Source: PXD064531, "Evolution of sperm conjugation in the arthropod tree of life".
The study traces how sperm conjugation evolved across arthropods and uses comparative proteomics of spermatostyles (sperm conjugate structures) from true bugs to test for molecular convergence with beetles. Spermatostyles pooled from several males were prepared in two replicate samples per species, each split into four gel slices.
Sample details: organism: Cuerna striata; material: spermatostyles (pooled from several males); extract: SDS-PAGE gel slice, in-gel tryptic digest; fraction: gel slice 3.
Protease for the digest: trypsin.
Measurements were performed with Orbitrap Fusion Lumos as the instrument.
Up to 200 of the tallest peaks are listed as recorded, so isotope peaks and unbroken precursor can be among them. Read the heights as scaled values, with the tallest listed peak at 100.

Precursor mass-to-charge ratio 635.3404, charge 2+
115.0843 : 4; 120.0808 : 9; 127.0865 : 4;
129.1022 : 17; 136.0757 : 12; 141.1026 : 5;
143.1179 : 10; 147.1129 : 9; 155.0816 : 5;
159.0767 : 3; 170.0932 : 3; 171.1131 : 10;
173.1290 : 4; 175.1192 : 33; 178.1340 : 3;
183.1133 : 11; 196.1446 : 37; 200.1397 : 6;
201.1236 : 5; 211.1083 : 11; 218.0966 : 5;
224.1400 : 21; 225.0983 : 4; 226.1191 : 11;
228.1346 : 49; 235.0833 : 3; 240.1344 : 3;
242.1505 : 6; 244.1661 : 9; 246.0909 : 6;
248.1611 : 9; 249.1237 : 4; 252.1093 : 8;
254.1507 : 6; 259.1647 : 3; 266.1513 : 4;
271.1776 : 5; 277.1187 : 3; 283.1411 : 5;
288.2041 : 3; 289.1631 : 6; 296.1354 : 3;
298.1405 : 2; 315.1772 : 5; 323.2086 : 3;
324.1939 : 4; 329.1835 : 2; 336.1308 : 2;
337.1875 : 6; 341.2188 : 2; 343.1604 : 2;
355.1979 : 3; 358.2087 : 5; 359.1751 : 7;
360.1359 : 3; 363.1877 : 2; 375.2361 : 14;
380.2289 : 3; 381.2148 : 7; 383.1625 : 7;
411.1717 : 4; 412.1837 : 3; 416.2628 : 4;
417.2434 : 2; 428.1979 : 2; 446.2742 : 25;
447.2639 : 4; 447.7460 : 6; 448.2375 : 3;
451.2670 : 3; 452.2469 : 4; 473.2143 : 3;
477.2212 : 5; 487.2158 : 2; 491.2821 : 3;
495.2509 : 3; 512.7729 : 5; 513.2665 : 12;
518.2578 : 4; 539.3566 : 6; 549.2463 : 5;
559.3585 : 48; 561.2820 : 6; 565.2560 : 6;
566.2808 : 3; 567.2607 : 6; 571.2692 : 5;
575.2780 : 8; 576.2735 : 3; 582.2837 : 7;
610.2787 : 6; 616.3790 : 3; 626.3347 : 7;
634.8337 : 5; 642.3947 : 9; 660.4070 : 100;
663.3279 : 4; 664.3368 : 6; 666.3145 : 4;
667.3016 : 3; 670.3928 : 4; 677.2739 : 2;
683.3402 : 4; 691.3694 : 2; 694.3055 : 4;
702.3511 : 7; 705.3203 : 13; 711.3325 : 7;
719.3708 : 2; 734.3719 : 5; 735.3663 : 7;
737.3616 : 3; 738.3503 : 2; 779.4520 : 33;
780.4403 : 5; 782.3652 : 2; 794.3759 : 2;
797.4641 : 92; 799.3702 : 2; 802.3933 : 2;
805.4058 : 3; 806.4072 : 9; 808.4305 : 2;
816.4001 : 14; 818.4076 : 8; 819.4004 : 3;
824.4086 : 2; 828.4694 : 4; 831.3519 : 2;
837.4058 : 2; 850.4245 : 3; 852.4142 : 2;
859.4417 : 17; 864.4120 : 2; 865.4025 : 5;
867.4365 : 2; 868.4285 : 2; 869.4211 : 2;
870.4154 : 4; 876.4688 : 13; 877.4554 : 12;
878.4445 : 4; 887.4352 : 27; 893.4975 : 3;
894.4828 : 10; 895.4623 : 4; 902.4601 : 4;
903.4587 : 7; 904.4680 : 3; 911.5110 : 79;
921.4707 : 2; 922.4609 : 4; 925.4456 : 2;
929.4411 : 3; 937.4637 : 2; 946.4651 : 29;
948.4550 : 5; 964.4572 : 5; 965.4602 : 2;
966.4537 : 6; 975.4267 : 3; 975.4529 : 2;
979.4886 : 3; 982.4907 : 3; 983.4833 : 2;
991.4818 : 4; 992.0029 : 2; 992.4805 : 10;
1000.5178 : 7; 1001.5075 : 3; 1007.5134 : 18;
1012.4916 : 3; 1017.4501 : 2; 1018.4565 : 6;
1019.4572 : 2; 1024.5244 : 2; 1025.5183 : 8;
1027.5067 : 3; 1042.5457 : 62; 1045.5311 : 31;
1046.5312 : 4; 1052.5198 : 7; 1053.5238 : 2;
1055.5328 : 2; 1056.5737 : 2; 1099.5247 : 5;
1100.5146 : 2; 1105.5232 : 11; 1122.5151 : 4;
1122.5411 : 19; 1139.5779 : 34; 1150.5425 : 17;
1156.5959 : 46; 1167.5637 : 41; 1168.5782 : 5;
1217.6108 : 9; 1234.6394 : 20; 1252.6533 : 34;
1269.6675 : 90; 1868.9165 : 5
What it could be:
#1 LNMNHTLASIR, probability 99%
Modified residues: none
Formula: C53H92N18O16S
Share of listed intensity explained: 44%
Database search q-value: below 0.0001
Measured neutral mass: 1268.666 Da
Peak annotations:
175.1192  y1
288.2041  y2
375.2361  y3
446.2742  y4
559.3585  y5
660.4070  y6
797.4641  y7
911.5110  y8
1042.5457  y9
1156.5959  y10
228.1346  b2
359.1751  b3
473.2143  b4
610.2787  b5
711.3325  b6
824.4086  b7
982.4907  b9
271.1776  y2-NH3
358.2087  y3-NH3
642.3947  y6-H2O
779.4520  y7-H2O
780.4403  y7-NH3
893.4975  y8-H2O
894.4828  y8-NH3
447.7460  y8-NH3(2+)
1025.5183  y9-NH3
512.7729  y9-H2O(2+)
513.2665  y9-NH3(2+)
1139.5779  y10-NH3
211.1083  b2-NH3
694.3055  b6-NH3
806.4072  b7-H2O
200.1397  a2
582.2837  a5
626.3347  prec-H2O(2+)
159.0767  internal AS
173.1290  internal SI-CO
183.1133  internal SI-H2O
201.1236  internal SI
218.0966  internal NM-CO
246.0909  internal NM
252.1093  internal NH
360.1359  internal NMN
Likely co-fragmented peptide: LGVIANGNDIQR, 2+, precursor 635.35. Ions: b2 171.1131, y3 416.2628, y6 702.3511, y7 816.4001, y8 887.4352, y9 1000.5178